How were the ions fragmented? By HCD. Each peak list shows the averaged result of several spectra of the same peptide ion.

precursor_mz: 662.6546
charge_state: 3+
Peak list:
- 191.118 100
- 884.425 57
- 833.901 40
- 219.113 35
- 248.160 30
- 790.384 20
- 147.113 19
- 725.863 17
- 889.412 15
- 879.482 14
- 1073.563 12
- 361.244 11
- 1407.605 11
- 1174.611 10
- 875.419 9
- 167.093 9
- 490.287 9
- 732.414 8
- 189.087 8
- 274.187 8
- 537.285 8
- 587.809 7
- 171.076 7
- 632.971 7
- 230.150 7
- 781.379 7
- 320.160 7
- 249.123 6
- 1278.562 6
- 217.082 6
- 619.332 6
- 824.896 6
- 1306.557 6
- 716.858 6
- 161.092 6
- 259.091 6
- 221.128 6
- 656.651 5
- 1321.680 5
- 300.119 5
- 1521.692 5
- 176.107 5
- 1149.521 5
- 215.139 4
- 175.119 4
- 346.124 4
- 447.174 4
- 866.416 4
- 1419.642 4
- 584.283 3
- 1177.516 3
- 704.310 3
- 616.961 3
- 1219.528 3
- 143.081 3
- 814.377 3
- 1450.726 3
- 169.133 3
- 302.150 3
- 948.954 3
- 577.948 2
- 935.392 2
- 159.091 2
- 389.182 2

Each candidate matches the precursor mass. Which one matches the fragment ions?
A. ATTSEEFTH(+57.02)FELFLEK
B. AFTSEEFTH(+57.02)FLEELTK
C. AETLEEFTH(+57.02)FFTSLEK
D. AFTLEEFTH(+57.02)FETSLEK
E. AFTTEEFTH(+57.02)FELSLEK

B. Totals of matched b and y ions: 1 for A, 19 for B, 1 for C, 5 for D and 5 for E.

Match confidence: secure
Peak labels:
| m/z | ion |
|---|---|
| 147.113 | y1 |
| 161.092 | int(TS-CO) |
| 171.076 | int(TS-H2O) |
| 189.087 | int(TS) |
| 191.118 | a2 |
| 215.139 | int(LT) |
| 217.082 | int(SE) |
| 219.113 | b2 |
| 221.128 | int(FT-CO) |
| 230.150 | y2-H2O |
| 248.160 | y2 |
| 249.123 | int(FT) |
| 259.091 | int(EE) |
| 302.150 | b3-H2O |
| 320.160 | b3 |
| 346.124 | int(SEE) |
| 361.244 | y3 |
| 389.182 | b4-H2O |
| 447.174 | int(TSEE) |
| 490.287 | y4 |
| 537.285 | y8^2 |
| 584.283 | int(H(+57.02)FLE) |
| 587.809 | y9^2 |
| 619.332 | y5 |
| 656.651 | prec-H2O^3 |
| 716.858 | y11-H2O^2 |
| 725.863 | y11^2 |
| 732.414 | y6 |
| 781.379 | y12-H2O^2 |
| 790.384 | y12^2 |
| 824.896 | y13-H2O^2 |
| 833.901 | y13^2 |
| 875.419 | y14-H2O^2 |
| 879.482 | y7 |
| 884.425 | y14^2 |
| 948.954 | y15-H2O^2 |
| 1073.563 | y8 |
| 1174.611 | y9 |
| 1321.680 | y10 |
| 1450.726 | y11 |